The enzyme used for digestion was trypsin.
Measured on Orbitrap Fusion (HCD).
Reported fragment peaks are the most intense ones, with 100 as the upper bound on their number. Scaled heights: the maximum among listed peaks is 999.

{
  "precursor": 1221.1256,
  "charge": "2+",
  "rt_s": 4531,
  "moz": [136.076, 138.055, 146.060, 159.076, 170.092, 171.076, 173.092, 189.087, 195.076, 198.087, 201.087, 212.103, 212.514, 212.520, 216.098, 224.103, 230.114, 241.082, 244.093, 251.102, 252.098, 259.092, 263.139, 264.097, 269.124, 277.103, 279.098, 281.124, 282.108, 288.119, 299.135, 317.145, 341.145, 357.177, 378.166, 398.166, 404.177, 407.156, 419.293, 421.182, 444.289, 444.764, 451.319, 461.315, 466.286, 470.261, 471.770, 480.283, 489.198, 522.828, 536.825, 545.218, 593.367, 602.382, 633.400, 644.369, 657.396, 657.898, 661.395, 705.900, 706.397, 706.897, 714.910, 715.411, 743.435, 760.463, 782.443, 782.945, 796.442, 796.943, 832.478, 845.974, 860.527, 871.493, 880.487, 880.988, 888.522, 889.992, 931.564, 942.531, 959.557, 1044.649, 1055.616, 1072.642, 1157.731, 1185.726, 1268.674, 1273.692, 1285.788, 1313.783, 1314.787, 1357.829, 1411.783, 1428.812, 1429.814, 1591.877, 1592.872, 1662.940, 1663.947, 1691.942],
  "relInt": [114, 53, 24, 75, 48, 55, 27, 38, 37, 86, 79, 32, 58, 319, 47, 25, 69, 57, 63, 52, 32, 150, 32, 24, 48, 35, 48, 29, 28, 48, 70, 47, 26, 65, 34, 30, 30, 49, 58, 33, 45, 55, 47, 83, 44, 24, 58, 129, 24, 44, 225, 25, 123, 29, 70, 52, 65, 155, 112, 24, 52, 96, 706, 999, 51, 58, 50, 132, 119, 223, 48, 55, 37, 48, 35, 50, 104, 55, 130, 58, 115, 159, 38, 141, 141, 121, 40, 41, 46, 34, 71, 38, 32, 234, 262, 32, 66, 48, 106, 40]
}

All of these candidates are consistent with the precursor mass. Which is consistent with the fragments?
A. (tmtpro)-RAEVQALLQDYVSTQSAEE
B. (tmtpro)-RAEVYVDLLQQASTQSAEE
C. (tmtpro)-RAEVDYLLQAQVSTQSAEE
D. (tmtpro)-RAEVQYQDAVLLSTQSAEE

Pick A, (tmtpro)-RAEVQALLQDYVSTQSAEE.

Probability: 0.99
Annotation: 277.103 = y2, 461.315 = b1, 661.395 = b3, 760.463 = b4, 888.522 = b5, 959.557 = b6, 1072.642 = b7, 1185.726 = b8, 1313.783 = b9, 657.396 = b9^2, 1428.812 = b10, 714.910 = b10^2, 1591.877 = b11, 796.442 = b11^2, 845.974 = b12^2, 259.092 = y2-18, 545.218 = y5-18, 644.369 = b3-17, 743.435 = b4-17, 871.493 = b5-17, 942.531 = b6-17, 1055.616 = b7-17, 1411.783 = b10-17, 705.900 = b10-18^2, 706.397 = b10-17^2, 880.487 = b13-18^2, 633.400 = a3, 860.527 = a5, 931.564 = a6, 1044.649 = a7, 1157.731 = a8, 1285.788 = a9, 288.119 = internal-SAE, 299.135 = internal-STQ-18, 317.145 = internal-STQ, 357.177 = internal-EVQ, 378.166 = internal-DYV, 404.177 = internal-STQS, 407.156 = internal-QDY, 470.261 = internal-LLQD, 136.076 = Y immonium, 715.411 = b10^2 isotope, 796.943 = b11^2 isotope, 880.988 = b13-18^2 isotope, 1429.814 = b10 isotope